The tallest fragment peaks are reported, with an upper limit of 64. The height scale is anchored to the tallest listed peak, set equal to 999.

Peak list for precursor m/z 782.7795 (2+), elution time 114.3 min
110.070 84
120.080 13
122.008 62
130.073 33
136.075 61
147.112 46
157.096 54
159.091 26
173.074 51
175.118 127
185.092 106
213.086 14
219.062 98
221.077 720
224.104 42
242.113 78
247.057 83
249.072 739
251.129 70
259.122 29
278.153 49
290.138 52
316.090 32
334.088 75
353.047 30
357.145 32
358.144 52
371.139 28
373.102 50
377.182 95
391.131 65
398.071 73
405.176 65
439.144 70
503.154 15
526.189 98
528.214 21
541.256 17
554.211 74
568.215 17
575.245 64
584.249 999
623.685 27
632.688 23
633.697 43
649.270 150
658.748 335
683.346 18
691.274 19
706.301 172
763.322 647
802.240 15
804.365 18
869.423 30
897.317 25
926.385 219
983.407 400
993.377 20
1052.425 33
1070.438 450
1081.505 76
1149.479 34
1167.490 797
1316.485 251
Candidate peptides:
1. C(mmts)VC(mmts)PSGYGGPLC(mmts)DR: 99%
Elemental formula: C61H97N17O19S6
Calculated monoisotopic mass: 1563.5471 Da
Mass error: -1.7 ppm
Matched intensity: 82%
Neutral mass: 1563.544 Da
Order taken from the database: C1-V2, G9-L11, C12-D13
Peak identities: 584.249 [y11(2+)], 1167.490 [y11], 249.072 [b2], 221.077 [a2], 763.322 [y7], 1070.438 [y10], 983.407 [y9], 658.748 [y12(2+)], 1316.485 [y12], 926.385 [y8], 706.301 [y6], 175.118 [y1], 185.092 [internal-PS], 219.062 [internal-C(mmts)P-28], 247.057 [internal-C(mmts)P], 242.113 [internal-PSG], 334.088 [internal-C(mmts)PS], 398.071 [b3], 439.144 [y3], 405.176 [internal-PSGY], 575.245 [y11-18(2+)], 122.008 [a1], 136.075 [immonium Y], 157.096 [internal-PS-28], 224.104 [internal-PSG-18], 1149.479 [y11-18], 1052.425 [y10-18], 802.240 [b7]

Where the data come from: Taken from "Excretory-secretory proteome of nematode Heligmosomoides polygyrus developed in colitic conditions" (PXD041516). The sample material stems from Heligmosomoides polygyrus bakeri. Proteins were subjected to digestion with trypsin. Instrument of acquisition: LTQ Orbitrap Elite.